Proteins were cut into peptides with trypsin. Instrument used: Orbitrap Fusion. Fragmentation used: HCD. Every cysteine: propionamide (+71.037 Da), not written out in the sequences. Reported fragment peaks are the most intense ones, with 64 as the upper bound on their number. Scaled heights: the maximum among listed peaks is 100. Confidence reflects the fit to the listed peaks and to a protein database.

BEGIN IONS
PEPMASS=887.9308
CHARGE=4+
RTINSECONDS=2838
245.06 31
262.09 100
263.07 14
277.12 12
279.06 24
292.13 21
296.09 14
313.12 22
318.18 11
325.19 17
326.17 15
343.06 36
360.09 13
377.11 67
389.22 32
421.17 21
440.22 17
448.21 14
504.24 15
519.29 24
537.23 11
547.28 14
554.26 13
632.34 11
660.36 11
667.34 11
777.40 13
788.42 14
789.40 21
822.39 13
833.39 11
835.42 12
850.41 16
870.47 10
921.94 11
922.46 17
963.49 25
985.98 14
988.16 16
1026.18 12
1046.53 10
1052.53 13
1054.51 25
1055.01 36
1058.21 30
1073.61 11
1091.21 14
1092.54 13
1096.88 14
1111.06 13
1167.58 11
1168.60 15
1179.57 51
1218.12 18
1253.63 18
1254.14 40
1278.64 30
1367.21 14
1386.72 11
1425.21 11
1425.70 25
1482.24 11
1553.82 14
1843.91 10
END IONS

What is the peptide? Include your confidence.
NM(+15.99)DPLNDNIATLLHQSSDKFVSELW(+31.99)KDVDR, 90%

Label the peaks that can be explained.
262.09: b2; 377.11: b3; 1179.57: y9; 1254.14: y21 2+ 13C; 1055.01: y17 2+ 13C; 389.22: y3; 245.06: b2-NH3; 1278.64: y10; 1058.21: y27 3+; 963.49: y7; 1425.70: y11; 1054.51: y17 2+; 313.12: b3-CH4SO; 1218.12: y20 2+; 1253.63: y21 2+; 440.22: internal DPLN; 325.19: internal PLN; 850.41: y6; 988.16: y25 3+; 504.24: y4; 326.17: internal DPL; 1367.21: y23 2+; 1553.82: y12; 263.07: internal M(+15.99)D; 985.98: y16 2+; 1111.06: y18 2+; 554.26: internal PLNDN; 777.40: y12 2+; 1092.54: y8; 360.09: b3-NH3; 632.34: y5; 921.94: y15 2+; 667.34: internal PLNDNI; 833.39: y6-NH3; 1167.58: y19 2+